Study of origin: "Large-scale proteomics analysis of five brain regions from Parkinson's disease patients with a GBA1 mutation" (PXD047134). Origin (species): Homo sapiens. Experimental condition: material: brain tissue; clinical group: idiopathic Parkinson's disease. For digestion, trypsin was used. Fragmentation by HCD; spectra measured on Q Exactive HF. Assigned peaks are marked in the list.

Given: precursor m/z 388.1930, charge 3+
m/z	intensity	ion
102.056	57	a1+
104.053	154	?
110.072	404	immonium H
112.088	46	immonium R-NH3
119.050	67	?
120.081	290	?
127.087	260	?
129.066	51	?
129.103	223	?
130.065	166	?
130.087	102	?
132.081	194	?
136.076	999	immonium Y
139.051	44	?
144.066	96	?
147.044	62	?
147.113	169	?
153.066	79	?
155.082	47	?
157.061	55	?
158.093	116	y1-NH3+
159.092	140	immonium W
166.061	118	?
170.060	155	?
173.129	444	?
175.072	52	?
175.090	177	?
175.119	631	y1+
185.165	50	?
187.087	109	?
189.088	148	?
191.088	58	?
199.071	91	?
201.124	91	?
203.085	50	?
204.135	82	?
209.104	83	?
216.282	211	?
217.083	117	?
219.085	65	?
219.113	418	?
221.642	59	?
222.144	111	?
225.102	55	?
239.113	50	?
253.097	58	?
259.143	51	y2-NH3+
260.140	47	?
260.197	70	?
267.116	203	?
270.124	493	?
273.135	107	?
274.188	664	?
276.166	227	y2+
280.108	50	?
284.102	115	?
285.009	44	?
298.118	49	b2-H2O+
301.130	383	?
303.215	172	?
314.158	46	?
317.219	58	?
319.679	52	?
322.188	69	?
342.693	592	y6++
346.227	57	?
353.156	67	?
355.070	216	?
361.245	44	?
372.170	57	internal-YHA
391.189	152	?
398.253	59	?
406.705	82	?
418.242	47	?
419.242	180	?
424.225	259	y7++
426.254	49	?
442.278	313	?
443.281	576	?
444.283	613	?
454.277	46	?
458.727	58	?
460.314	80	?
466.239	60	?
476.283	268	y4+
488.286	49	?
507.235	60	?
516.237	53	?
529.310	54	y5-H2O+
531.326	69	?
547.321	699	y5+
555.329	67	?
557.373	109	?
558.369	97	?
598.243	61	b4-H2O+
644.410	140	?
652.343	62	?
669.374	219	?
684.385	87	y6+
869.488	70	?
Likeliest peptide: EWYHASLTR (very high)
Error: +0.4 ppm
Matched intensity: 30%
Protein match: 1-phosphatidylinositol 4,5-bisphosphate phosphodiesterase gamma-1 (PLCG1, P19174)
Order taken from the database: E1-W2, S6-L7
Another precursor seems to contribute: YMSINTHLGK, charge 3, m/z 388.53; its peaks: y1+ 147.113, y2+ 204.135, y3+ 317.219, y4+ 454.277, y5+ 555.329, y8+ 869.488